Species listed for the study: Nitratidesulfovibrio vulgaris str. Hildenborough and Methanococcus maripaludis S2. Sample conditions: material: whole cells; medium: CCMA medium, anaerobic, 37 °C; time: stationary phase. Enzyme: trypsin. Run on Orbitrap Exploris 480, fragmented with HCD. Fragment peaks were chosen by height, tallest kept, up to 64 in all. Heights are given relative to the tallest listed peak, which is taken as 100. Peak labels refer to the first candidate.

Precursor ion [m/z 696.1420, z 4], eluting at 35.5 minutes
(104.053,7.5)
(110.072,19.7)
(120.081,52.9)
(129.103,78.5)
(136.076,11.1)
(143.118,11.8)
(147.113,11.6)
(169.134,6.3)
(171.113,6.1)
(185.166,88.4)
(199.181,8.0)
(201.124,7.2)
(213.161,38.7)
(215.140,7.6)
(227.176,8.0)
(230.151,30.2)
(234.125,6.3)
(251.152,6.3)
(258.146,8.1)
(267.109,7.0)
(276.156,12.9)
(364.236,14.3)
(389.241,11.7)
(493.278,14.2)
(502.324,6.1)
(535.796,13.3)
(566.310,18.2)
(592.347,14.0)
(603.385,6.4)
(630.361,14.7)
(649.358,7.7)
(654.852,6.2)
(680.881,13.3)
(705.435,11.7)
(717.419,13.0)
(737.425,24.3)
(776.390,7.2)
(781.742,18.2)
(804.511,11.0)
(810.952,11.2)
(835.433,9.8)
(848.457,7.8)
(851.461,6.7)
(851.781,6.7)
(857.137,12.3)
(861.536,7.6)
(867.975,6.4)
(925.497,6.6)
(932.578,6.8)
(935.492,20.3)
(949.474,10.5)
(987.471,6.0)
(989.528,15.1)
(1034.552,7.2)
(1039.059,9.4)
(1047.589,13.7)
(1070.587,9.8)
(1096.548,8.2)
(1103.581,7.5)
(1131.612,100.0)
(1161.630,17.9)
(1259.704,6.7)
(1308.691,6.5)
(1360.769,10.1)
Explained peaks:
y10 1131.61
a2 185.17
y1-H2O 129.10
immonium F 120.08
b2 213.16
TK internal 230.15
y13(2+) 737.43
y8 935.49
immonium H 110.07
y10(2+) 566.31
y21(3+) 781.74
b11 1161.63
y18(2+) 989.53
y11(2+) 630.36
LLH internal 364.24
LLHE internal 493.28
b10 1047.59
y12(2+) 680.88
y6 717.42
y2 276.16
y23(3+) 857.14
y3 389.24
b6 705.44
y1 147.11
y14(2+) 810.95
b7 804.51
y12 1360.77
y19(2+) 1039.06
y2-H2O 258.15
LL-CO internal 199.18
LL internal 227.18
y7 848.46
b8 861.54
IT internal 215.14
immonium M 104.05
y20(2+) 1103.58
y9 1034.55
HE internal 267.11
y11 1259.70
y16(2+) 925.50
b12 1308.69
y15(2+) 867.98
LH internal 251.15
b12(2+) 654.85
y4 502.32
Peptide: LVLLHEVGADNFITKPVSMNTLIEK
Posterior probability: 99%
Formula: C126H209N31O37S; Monoisotopic mass: 2780.5146 Da; Precursor error: +8.7 ppm; Matched intensity: 84%; Backbone bonds with an ion: 21 of 24; Protein's organism: Nitratidesulfovibrio vulgaris; Order not shown by the fragments: L1-V2, N20-T21